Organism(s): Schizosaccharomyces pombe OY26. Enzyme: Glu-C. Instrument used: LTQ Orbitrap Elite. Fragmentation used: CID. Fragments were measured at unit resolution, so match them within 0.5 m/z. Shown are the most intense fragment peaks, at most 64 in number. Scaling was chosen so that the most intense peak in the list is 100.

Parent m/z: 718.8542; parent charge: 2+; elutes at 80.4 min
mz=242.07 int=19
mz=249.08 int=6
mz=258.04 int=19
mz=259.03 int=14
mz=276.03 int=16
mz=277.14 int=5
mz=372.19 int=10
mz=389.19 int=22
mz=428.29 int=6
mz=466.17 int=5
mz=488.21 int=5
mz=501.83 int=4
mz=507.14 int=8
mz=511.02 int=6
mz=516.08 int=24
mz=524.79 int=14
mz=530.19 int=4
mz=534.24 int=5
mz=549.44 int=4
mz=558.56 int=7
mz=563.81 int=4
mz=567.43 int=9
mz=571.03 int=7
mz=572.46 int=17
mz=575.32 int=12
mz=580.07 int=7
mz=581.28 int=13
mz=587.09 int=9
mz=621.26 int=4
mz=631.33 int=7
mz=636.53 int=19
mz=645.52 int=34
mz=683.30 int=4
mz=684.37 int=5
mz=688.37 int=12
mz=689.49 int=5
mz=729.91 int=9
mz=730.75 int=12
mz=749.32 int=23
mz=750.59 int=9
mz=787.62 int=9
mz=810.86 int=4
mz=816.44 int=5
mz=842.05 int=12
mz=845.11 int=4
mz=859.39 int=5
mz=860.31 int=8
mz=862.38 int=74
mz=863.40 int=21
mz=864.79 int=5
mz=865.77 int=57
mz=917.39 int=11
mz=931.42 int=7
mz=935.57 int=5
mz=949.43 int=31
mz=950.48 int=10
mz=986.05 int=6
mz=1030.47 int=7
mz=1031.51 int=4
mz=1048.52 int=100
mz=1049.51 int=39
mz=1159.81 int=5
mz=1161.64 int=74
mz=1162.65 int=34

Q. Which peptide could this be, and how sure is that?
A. FDRDSQLSVLQE
Estimated probability: 99%

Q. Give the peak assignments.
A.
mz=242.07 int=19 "unassigned"
mz=249.08 int=6 "unassigned"
mz=258.04 int=19 "y2-H2O"
mz=259.03 int=14 "unassigned"
mz=276.03 int=16 "y2"
mz=277.14 int=5 "unassigned"
mz=372.19 int=10 "y3-NH3"
mz=389.19 int=22 "y3"
mz=428.29 int=6 "unassigned"
mz=466.17 int=5 "unassigned"
mz=488.21 int=5 "y4"
mz=501.83 int=4 "unassigned"
mz=507.14 int=8 "unassigned"
mz=511.02 int=6 "unassigned"
mz=516.08 int=24 "unassigned"
mz=524.79 int=14 "b9^2"
mz=530.19 int=4 "unassigned"
mz=534.24 int=5 "b4"
mz=549.44 int=4 "unassigned"
mz=558.56 int=7 "unassigned"
mz=563.81 int=4 "unassigned"
mz=567.43 int=9 "unassigned"
mz=571.03 int=7 "unassigned"
mz=572.46 int=17 "unassigned"
mz=575.32 int=12 "y5"
mz=580.07 int=7 "unassigned"
mz=581.28 int=13 "b10^2"
mz=587.09 int=9 "unassigned"
mz=621.26 int=4 "b5"
mz=631.33 int=7 "unassigned"
mz=636.53 int=19 "y11-H2O^2 or b11-H2O^2"
mz=645.52 int=34 "y11^2 or b11^2"
mz=683.30 int=4 "unassigned"
mz=684.37 int=5 "unassigned"
mz=688.37 int=12 "y6"
mz=689.49 int=5 "y6 isotope"
mz=729.91 int=9 "unassigned"
mz=730.75 int=12 "unassigned"
mz=749.32 int=23 "b6"
mz=750.59 int=9 "unassigned"
mz=787.62 int=9 "unassigned"
mz=810.86 int=4 "unassigned"
mz=816.44 int=5 "y7"
mz=842.05 int=12 "unassigned"
mz=845.11 int=4 "unassigned"
mz=859.39 int=5 "unassigned"
mz=860.31 int=8 "unassigned"
mz=862.38 int=74 "b7"
mz=863.40 int=21 "b7 isotope"
mz=864.79 int=5 "unassigned"
mz=865.77 int=57 "unassigned"
mz=917.39 int=11 "unassigned"
mz=931.42 int=7 "b8-H2O"
mz=935.57 int=5 "unassigned"
mz=949.43 int=31 "b8"
mz=950.48 int=10 "b8 isotope"
mz=986.05 int=6 "unassigned"
mz=1030.47 int=7 "b9-H2O"
mz=1031.51 int=4 "unassigned"
mz=1048.52 int=100 "b9"
mz=1049.51 int=39 "b9 isotope"
mz=1159.81 int=5 "unassigned"
mz=1161.64 int=74 "b10"
mz=1162.65 int=34 "b10 isotope"

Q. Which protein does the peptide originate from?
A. RNA polymerase II degradation factor 1 (def1, O43024), residues 76 to 87.

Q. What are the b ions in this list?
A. b4, b5, b6, b7, b8, b9 and b10.